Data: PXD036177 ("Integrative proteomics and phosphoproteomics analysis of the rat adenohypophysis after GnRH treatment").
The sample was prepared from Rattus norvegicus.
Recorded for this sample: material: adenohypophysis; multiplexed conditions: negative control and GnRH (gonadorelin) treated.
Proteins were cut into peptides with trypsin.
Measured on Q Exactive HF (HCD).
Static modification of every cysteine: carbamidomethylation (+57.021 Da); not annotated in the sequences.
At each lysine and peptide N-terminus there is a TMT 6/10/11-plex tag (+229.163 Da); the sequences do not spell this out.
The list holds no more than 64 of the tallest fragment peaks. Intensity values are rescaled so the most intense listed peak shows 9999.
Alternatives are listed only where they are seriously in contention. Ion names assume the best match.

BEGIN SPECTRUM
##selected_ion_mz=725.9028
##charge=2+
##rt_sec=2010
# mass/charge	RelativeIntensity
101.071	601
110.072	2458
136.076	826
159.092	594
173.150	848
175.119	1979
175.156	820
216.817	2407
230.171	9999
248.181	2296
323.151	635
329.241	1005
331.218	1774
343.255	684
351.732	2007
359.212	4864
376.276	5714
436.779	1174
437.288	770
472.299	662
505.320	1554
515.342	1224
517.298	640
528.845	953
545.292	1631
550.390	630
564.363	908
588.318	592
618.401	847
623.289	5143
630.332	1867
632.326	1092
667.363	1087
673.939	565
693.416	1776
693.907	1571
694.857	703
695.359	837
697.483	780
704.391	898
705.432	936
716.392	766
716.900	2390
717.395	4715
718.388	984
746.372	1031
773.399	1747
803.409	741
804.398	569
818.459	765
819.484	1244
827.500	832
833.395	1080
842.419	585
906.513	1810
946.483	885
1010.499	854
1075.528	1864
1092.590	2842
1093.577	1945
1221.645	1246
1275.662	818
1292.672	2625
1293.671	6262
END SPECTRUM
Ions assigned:
376.276 y1 +K
505.320 y2 +E
618.401 y3 +L
705.432 y4 +S
819.484 y5 +N
906.513 y6 +S
1092.590 y7 +W
359.212 b1 +E
545.292 b2 +W
632.326 b3 +S
746.372 b4 +N
833.395 b5 +S
946.483 b6 +L
1075.528 b7 +E
331.218 a1
517.298 a2
716.900 precursor-H2O^2+
717.395 precursor-NH3^2+
159.092 immonium W
230.171 cleaved tag
Putative peptide: EWSNSLEK
P(correct): 99%
Modifications: only the fixed ones
Calculated monoisotopic mass: 1449.7869 Da
Matched intensity: 44%
Bond coverage: 7 of 7
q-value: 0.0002
Taxon: Rattus norvegicus
Observed mass: 1449.791 Da